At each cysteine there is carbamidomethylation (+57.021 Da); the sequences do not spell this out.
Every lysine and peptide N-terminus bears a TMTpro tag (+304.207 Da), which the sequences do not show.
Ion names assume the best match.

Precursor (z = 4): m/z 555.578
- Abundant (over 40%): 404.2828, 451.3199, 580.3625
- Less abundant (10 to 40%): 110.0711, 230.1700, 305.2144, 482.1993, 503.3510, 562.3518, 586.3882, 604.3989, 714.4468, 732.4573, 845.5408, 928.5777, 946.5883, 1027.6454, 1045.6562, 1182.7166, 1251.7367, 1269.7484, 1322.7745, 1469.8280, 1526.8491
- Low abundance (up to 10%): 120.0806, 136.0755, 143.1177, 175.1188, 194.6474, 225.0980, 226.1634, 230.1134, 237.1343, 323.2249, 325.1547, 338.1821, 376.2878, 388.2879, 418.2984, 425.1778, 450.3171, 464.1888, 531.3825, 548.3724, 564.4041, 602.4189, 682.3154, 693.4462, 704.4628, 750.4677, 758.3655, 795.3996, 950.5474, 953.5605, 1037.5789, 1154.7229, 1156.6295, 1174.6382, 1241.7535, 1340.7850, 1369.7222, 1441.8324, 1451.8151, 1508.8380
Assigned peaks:
- y1, 451.3199
- y2, 580.3625
- b1, 404.2828
- y2-H2O, 562.3518
- b12, 1526.8491
- b2, 503.3510
- b4, 732.4573
- b9, 1269.7484
- H immonium, 110.0711
- b6-H2O, 928.5777
- b6, 946.5883
- b7-H2O, 1027.6454
- tag ion, 305.2144
- b8, 1182.7166
- b5, 845.5408
- b3-H2O, 586.3882
- b9-H2O, 1251.7367
- b7, 1045.6562
- b11, 1469.8280
- b3, 604.3989
- b10-H2O, 1322.7745
- b4-H2O, 714.4468
- HS internal, 225.0980
- a9, 1241.7535
- b10, 1340.7850
- a1, 376.2878
- y1 2+, 226.1634
- b12-H2O, 1508.8380
- a8, 1154.7229
- y4, 750.4677
- y8, 1174.6382
- y7, 1037.5789
- HSAE internal, 425.1778
- b11-H2O, 1451.8151
- TVH internal, 338.1821
- a11, 1441.8324
- VH internal, 237.1343
- y3, 693.4462
- y6, 950.5474
- TQ internal, 230.1134
- y8-H2O, 1156.6295
- a4, 704.4628
Matches:
  VVTQITVHSAEGLEK (99%)
Modified residues: only the fixed ones
Share of listed intensity explained: 87%
Backbone bonds with an ion: 14 of 14
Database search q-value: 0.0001
Protein's organism: Mus musculus
Observed mass: 2218.283 Da

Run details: Species sampled: Mus musculus. Experimental condition: material: chondrocytes; extract: total protein (unenriched); fraction: 07. Enzyme: trypsin. The mass spectrometer used for acquisition was Orbitrap Fusion Lumos.